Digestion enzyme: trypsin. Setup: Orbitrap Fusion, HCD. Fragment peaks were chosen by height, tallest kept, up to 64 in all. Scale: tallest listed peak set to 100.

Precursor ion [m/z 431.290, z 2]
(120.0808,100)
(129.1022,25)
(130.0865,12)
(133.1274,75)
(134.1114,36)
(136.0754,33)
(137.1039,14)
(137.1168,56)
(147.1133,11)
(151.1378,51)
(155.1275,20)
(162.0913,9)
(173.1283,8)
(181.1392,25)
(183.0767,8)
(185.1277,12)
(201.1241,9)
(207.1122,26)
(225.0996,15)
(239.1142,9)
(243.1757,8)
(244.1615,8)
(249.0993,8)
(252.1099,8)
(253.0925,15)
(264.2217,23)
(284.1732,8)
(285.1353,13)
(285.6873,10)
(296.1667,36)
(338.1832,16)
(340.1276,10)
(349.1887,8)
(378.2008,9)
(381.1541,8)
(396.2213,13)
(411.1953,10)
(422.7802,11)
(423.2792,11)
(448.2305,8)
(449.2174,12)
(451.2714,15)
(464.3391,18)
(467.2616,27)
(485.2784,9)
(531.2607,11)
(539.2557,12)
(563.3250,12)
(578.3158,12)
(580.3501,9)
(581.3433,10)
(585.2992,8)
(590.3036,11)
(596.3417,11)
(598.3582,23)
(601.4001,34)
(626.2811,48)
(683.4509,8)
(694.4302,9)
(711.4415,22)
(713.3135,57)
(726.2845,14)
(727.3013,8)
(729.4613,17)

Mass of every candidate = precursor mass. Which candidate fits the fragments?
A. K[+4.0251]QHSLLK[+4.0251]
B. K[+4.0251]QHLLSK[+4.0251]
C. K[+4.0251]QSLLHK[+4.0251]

Selected: A, K[+4.0251]QHSLLK[+4.0251].

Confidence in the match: very high, 99%
Annotation: 133.13 y1-H2O; 134.11 y1-NH3; 151.14 y1; 243.18 b2-H2O; 244.16 b2-NH3; 264.22 y2; 338.18 internal-HSL; 422.78 precursor-NH3++; 423.28 precursor-NH3++ isotope; 464.34 y4; 467.26 b4-H2O; 485.28 b4; 580.35 b5-H2O; 581.34 b5-NH3; 598.36 b5; 601.40 y5; 683.45 a6; 694.43 b6-NH3; 711.44 b6; 729.46 y6